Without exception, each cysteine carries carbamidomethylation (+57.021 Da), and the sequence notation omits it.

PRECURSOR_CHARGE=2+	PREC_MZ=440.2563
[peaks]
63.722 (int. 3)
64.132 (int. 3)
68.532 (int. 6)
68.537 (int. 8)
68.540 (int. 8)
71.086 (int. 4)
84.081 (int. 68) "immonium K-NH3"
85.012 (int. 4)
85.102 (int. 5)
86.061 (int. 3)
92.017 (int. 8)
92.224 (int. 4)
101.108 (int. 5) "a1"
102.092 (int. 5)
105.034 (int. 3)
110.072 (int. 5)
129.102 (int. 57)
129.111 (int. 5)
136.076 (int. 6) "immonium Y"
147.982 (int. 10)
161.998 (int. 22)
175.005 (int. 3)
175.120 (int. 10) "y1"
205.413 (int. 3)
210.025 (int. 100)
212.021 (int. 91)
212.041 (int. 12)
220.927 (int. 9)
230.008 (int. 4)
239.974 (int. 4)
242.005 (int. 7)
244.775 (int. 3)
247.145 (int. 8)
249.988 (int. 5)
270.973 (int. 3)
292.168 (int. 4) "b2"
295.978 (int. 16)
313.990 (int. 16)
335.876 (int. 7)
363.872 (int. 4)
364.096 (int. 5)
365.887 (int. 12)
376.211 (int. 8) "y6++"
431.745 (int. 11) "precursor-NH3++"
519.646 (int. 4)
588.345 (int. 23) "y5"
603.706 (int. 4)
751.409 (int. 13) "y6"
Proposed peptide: KYGKVER
Match probability: 0.80
Could also be: something else, 0.20
Precursor neutral mass: 878.498 Da

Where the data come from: Sample from Arabidopsis thaliana. Proteolytic enzyme: trypsin.